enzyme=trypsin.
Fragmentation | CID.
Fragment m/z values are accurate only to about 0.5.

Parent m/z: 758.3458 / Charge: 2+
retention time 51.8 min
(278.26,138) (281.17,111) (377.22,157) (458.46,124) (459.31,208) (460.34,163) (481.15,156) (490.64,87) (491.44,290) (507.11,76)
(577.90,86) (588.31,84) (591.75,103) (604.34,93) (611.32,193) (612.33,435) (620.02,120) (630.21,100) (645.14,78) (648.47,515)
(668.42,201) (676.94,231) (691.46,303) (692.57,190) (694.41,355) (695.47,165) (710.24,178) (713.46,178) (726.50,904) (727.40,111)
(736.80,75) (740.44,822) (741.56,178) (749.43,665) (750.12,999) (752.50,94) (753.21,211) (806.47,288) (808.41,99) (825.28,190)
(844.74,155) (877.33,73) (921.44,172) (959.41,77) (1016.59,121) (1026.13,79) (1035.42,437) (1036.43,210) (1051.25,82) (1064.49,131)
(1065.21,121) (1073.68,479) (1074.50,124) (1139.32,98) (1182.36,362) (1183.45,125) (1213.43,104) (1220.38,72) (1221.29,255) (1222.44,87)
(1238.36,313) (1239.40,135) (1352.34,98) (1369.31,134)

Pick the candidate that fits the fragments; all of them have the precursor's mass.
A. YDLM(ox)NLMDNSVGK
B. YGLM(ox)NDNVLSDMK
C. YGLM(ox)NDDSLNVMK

Choose C, YGLM(ox)NDDSLNVMK. b and y ions matched: 5 for A, 15 for B and 19 for C.

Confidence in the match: 99%
Fragment annotation: 278.26: y2; 377.22: y3; 481.15: b4; 491.44: y4; 591.75: y10^2; 604.34: y5; 648.47: y11^2; 676.94: y12^2; 691.46: y6; 710.24: b6; 749.43: precursor-H2O^2; 750.12: precursor-NH3^2; 806.47: y7; 825.28: b7; 921.44: y8; 1035.42: y9; 1036.43: y9 isotope; 1139.32: b10; 1182.36: y10; 1183.45: y10 isotope; 1220.38: b11-H2O; 1238.36: b11; 1239.40: b11 isotope; 1352.34: y12 or b12-NH3